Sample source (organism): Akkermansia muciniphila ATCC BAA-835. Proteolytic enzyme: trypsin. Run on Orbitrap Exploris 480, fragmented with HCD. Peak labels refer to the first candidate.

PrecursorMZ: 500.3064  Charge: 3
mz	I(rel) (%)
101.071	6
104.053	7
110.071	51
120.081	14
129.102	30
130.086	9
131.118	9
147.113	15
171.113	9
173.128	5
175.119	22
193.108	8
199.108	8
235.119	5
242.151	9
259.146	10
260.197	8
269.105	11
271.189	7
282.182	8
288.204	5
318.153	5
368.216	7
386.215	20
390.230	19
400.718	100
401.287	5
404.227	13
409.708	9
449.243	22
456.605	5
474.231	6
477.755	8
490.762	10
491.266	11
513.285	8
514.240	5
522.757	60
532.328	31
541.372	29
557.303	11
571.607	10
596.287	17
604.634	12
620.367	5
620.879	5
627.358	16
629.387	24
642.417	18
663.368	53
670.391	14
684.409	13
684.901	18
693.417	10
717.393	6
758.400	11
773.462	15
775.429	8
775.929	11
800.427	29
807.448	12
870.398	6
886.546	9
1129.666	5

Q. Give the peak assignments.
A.
147.113 y1 +K
260.197 y2 +L
541.372 y5 +PAL
271.189 y5++
642.417 y6 +T
773.462 y7 +M
886.546 y8 +L
1129.666 y10 +DK
629.387 y11++ +K
693.417 y12++ +Q
242.151 b2 +IQ
620.367 b11++
129.102 y1-H2O
130.086 y1-NH3
684.409 y12-H2O++
684.901 y12-NH3++
282.182 PAL internal
101.071 immonium Q
104.053 immonium M

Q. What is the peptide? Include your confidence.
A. IQKDKLMTPALLK, confident, 99%
Another precursor seems to contribute: TPHMMLLR (2+), giving y1 175.119, b2 199.108, y2 288.204, y3 401.287, y4 532.328, y5 663.368, y6 800.427